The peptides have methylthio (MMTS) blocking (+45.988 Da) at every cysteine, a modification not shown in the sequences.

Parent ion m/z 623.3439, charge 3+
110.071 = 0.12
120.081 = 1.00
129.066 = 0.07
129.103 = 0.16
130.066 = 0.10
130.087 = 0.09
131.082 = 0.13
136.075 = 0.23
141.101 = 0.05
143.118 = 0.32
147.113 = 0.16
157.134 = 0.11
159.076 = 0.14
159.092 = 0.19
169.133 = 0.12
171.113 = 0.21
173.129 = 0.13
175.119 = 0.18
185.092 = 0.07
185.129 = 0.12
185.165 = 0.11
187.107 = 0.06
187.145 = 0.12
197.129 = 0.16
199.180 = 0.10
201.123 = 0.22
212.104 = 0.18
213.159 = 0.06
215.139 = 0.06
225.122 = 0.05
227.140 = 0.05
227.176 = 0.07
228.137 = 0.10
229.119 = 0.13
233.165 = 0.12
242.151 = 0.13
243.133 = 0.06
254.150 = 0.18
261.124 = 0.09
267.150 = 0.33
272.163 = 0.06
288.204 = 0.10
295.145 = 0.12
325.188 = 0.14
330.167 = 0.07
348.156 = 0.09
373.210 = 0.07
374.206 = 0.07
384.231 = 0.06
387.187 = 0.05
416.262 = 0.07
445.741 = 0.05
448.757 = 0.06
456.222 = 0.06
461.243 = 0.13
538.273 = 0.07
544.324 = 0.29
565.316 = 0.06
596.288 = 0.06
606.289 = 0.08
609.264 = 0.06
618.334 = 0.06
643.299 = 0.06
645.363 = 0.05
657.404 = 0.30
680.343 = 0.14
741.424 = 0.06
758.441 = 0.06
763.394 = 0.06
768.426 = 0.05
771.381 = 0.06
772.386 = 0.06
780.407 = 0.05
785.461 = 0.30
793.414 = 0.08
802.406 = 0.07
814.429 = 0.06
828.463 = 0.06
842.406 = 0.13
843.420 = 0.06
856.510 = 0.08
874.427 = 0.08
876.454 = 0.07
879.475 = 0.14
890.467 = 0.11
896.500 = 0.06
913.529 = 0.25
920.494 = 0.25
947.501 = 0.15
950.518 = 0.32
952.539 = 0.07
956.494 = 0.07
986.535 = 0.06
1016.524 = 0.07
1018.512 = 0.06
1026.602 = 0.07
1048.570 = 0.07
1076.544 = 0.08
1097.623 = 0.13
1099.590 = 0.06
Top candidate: GTLDPTWALQQLQQLR
Confidence: very strong, 99%
Modified residues: none | Error: +7.8 ppm | Share of listed intensity explained: 25% | Order taken from the database: G1-T2, P5-W7
Fragment assignments: 131.082 a2, 159.076 b2, 159.092 imm. W, 175.119 y1, 254.150 b3-H2O, 272.163 b3, 288.204 y2, 330.167 TLD internal, 387.187 b4, 416.262 y3, 448.757 y7-NH3 2+, 456.222 PTWA internal, 544.324 y4, 657.404 y5, 741.424 y12 2+, 768.426 y6-NH3, 771.381 b7, 785.461 y6, 842.406 b8, 896.500 y7-NH3, 913.529 y7, 1026.602 y8, 1097.623 y9

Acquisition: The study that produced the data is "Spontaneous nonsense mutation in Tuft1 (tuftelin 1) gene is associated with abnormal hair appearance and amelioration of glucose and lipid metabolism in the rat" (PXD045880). The origin of the sample is Rattus norvegicus. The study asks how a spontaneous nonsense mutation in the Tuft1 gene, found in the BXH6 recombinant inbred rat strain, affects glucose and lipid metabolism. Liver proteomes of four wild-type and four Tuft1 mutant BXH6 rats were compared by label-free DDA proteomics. The sample: strain: BXH6 recombinant inbred; material: liver; genotype: wild type. Digestion protease: trypsin. MS2 spectra: HCD, acquired on Orbitrap Exploris 480.